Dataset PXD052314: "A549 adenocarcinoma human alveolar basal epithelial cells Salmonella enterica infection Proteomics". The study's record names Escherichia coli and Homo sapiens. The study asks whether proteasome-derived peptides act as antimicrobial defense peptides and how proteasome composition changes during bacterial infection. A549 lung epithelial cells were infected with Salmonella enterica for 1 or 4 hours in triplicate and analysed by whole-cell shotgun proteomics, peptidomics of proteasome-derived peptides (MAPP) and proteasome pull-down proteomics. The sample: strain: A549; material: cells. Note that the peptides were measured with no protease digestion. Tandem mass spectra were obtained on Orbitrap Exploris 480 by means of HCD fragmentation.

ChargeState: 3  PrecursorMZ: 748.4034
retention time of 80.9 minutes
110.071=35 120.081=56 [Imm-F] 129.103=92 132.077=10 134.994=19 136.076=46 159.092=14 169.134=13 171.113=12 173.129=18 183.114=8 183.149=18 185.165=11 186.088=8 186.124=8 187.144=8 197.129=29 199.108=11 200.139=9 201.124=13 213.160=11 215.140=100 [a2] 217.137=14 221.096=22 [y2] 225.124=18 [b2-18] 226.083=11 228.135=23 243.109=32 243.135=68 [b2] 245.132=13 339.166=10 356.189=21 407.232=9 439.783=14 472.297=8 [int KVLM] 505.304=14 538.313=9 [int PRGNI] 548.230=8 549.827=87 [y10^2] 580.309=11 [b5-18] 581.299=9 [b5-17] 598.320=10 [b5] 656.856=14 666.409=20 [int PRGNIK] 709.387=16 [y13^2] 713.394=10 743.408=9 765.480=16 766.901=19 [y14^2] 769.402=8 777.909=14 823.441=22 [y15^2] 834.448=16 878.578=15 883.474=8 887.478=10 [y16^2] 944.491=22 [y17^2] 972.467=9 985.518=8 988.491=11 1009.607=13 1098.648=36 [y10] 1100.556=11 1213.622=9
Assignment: ELINQLDGFDPRGNIKVLMA
Assignment confidence: good
Competing matches: none close
PTMs: none; Molecular formula: C99H163N27O30S; Precursor mass error: +4.6 ppm; Cleavages seen: 8 of 19; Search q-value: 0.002; Organism: Homo sapiens; Neutral mass: 2242.188 Da